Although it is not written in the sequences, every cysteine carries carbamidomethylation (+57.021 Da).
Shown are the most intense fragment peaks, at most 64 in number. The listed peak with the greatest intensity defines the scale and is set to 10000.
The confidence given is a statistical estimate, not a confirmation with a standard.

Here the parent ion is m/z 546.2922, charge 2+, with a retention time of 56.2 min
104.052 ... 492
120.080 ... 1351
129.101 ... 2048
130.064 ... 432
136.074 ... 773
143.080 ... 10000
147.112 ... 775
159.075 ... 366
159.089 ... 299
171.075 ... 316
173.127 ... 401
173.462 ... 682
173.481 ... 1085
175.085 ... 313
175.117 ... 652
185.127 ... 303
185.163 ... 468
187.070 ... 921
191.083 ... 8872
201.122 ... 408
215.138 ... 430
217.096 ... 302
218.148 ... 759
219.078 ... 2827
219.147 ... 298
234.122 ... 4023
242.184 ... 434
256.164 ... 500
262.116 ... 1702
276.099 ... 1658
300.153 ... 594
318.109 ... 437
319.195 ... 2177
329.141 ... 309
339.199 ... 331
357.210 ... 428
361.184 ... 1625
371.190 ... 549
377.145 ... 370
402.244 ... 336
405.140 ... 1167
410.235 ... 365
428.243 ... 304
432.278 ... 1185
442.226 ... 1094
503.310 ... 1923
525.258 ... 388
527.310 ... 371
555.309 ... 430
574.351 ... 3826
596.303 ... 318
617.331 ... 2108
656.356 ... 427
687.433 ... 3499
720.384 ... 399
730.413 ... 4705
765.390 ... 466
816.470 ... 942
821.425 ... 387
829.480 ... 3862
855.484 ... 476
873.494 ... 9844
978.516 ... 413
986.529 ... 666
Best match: SMGEIAALTAK (0.99)
Modifications: none; Molecular formula: C46H82N12O16S; Theoretical neutral mass: 1090.5692 Da; Error: +0.6 ppm; Backbone bonds with an ion: 9 of 10; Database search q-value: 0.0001; Observed mass: 1090.570 Da
Fragment matches: M immonium at 104.05; y1-H2O at 129.10; int. AA at 143.08; y1 at 147.11; int. GE-CO at 159.08; int. IA at 185.13; int. GE at 187.07; a2 at 191.08; y2-NH3 at 201.12; int. LT at 215.14; y2 at 218.15; b2 at 219.08; int. IAA at 256.16; b3 at 276.10; int. GEI at 300.15; int. MGE at 318.11; y3 at 319.20; int. AALT at 357.21; int. GEIA at 371.19; a4 at 377.15; b4 at 405.14; y9-H2O++ at 428.24; y4 at 432.28; y5 at 503.31; y6 at 574.35; y7 at 687.43; y8 at 816.47; y9-H2O at 855.48; y9 at 873.49; y10-H2O at 986.53

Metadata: Species of origin: Labeo rohita. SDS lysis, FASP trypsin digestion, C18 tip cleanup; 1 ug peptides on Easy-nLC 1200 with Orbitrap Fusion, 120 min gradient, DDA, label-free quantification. Sample conditions: material: intestine tissue; treatment: vehicle (PBS injection); time: 48 hours post infection. For digestion, trypsin was used. Data were collected with HCD fragmentation on Orbitrap Fusion.